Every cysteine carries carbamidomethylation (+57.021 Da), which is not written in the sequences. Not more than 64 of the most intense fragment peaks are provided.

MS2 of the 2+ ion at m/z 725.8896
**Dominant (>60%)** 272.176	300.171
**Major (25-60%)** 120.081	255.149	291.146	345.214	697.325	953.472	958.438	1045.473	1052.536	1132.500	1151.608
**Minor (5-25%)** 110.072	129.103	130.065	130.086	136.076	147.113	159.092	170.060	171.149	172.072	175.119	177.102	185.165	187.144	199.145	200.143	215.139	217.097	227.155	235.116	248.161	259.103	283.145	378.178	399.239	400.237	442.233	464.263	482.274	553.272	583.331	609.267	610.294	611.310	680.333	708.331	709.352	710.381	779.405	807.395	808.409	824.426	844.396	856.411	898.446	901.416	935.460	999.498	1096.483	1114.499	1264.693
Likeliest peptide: WLVVENVEHPTK
Posterior probability: 99%
Other contenders: none found
Mods: none
Calculated mass: 1449.7616 Da
Intensity explained: 48%
From protein: Transcription termination/antitermination protein NusA (nusA, Q9KU81)
Position in protein: 62-73
Measured neutral mass: 1449.765 Da
Stretches of unproven order: none
Ion assignments:
immonium H: 110.07
y1-H2O: 129.10
y1-NH3: 130.09
y1: 147.11
immonium W: 159.09
int. VV-CO: 171.15
int. VV: 199.15
y2: 248.16
a2: 272.18
b2: 300.17
y3: 345.21
b3: 399.24
int. VVEN: 442.23
y4-H2O: 464.26
y4: 482.27
y5: 611.31
y6: 710.38
y7-NH3: 807.40
y7: 824.43
y8-H2O: 935.46
y8: 953.47
y9: 1052.54
y10: 1151.61
y11: 1264.69

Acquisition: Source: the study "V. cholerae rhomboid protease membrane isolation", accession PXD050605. The sample is from Vibrio cholerae O1 biovar El Tor str. N16961. The sample: strain: N16961; material: membrane fraction; fraction: gel band 10. The proteins underwent trypsin digestion. Mass spectrometer used: Orbitrap Fusion Lumos.